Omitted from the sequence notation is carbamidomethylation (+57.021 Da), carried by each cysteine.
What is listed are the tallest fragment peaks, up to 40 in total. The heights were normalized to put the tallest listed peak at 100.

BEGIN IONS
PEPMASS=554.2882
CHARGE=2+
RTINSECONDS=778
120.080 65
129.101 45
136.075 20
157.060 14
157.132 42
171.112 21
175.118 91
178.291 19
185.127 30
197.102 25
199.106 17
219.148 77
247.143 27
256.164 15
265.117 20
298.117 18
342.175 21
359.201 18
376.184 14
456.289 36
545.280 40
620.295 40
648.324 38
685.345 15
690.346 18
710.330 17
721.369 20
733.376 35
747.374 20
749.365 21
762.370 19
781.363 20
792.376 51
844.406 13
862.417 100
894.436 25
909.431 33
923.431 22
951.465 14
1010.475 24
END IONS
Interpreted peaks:
  175.118 y1
  359.201 y3
  690.346 y6
  747.374 y7
  894.436 y8
  749.365 b7
  342.175 y3-NH3
  197.102 b2-NH3
  721.369 a7
  545.280 parent-H2O++
  120.080 imm F
Suggested sequence: GRFGPSFPSR 0.99
Molecular formula: C50H74N16O13 | Calculated monoisotopic mass: 1106.5621 Da | Mass error: -0.3 ppm | Share of listed intensity explained: 30% | Bond coverage: 5 of 9 | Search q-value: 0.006 | Protein: Bromodomain adjacent to zinc finger domain protein 1A (Baz1a, O88379) | Species: Mus musculus | Measured neutral mass: 1106.562 Da
Looks chimeric with: ALAAAGYDVEK [z=2] - b2 185.127, b3 256.164, y6 710.330, y7 781.363, y9 923.431

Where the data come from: Taxonomy: Mus musculus. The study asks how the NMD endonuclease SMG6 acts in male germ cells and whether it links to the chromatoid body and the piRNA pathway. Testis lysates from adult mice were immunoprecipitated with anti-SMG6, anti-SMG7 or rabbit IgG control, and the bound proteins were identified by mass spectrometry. Sample conditions: material: chromatoid body from testis; genotype: control (Smg6 floxed, Ngn3-Cre negative); extract: DDX4 immunoprecipitation (chromatoid body isolation). Proteins were subjected to digestion with trypsin. The fragmentation method was HCD, and the measurements were made on LTQ Orbitrap Elite.